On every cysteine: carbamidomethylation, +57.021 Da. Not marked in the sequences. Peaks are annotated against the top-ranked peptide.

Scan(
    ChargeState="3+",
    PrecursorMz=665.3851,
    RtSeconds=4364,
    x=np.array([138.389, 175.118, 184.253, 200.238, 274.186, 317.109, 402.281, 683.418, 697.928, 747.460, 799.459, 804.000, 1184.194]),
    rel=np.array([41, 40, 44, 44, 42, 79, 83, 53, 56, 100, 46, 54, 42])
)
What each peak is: y3 +VRK = 402.281; y12 2+ = 697.928; y13 2+ +V = 747.460; y14 2+ +I = 804.000; b3 +SND = 317.109
Possible identities:
1) SNDAIVALVRPIIDDVRK | 0.90
PTMs: none; Monoisotopic mass: 1993.1320 Da; Mass error: +0.7 ppm; Matched intensity: 51%; Bonds covered: 5 of 17; From protein: Histidine biosynthesis trifunctional protein (ASPBRDRAFT_27361, A0A1L9URY9); Residues: 450-467; Stretches of unproven order: S1-D3, A7-D15, V16-K18

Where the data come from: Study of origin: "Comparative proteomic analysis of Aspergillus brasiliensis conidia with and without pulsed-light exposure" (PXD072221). The specimen is from Aspergillus brasiliensis CBS 101740. Sample details: strain: CBS 101740; material: conidia; treatment: untreated control; dose: 0 J/cm2. The sample was digested using trypsin. Instrument for these spectra: Q Exactive HF.